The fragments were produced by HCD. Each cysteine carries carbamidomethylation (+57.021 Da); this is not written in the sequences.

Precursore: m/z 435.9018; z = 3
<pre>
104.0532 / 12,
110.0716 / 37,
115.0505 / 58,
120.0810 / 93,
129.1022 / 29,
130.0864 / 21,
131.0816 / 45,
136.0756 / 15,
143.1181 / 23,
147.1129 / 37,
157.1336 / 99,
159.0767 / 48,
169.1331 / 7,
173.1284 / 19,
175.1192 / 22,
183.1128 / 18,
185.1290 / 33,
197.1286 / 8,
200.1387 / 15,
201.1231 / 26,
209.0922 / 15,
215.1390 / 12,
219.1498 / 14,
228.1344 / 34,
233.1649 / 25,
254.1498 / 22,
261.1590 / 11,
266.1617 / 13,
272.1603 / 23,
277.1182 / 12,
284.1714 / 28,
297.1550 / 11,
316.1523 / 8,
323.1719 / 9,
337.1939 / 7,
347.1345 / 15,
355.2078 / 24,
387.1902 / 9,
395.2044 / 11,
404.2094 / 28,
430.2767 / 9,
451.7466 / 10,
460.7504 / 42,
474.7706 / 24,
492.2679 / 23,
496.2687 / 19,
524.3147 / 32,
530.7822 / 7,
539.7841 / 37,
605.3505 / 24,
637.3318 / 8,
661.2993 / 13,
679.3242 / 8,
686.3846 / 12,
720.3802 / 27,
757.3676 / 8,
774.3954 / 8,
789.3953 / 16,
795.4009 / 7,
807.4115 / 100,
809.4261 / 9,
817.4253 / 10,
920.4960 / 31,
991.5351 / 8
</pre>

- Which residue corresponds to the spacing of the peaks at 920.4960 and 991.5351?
  A gap of 71.0391 fits alanine (A), residue mass 71.0371.

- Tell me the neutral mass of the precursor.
  1304.684 Da, calculated as (m/z − 1.00728) × 3.

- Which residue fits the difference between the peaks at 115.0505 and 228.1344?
  Difference 113.0839, in line with leucine or isoleucine (L/I) (residue mass 113.0841).

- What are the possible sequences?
  (carb)-ALSALSDLHAHK [99%]

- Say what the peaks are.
  807.4115 -> y7+; 157.1336 -> internal AL-CO; 115.0505 -> b1+; 159.0767 -> internal SA; 131.0816 -> internal SA-CO; 460.7504 -> y8++; 147.1129 -> y1+; 110.0716 -> imm H; 539.7841 -> y10++; 228.1344 -> b2+; 185.1290 -> internal AL; 920.4960 -> y8+; 129.1022 -> y1-H2O+; 404.2094 -> y7++; 284.1714 -> y2+; 720.3802 -> y6+; 201.1231 -> internal LS; 355.2078 -> y3+; 605.3505 -> y5+; 272.1603 -> internal LSA; 492.2679 -> y4+; 254.1498 -> internal LSA-H2O; 130.0864 -> y1-NH3+; 496.2687 -> y9++; 173.1284 -> internal LS-CO; 183.1128 -> internal LS-H2O; 789.3953 -> y7-H2O+; 200.1387 -> a2+; 266.1617 -> y2-H2O+; 297.1550 -> b3-H2O+; 395.2044 -> y7-H2O++; 451.7466 -> y8-H2O++; 387.1902 -> internal ALSD; 991.5351 -> y9+; 316.1523 -> internal LSD; 530.7822 -> y10-H2O++

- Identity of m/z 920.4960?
  The peak at m/z 920.4960 comes from y8+, that is, the last 8 residues (LSDLHAHK), charge 1+.

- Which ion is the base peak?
  Ion y7+ is the peak at m/z 807.4115: the last 7 residues (SDLHAHK), charge 1+.

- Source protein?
  Hemoglobin subunit alpha (HBA1, P69905), residues 80 to 91.

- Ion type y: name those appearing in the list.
  y1, y2, y3, y4, y5, y6, y7, y8, y9 and y10.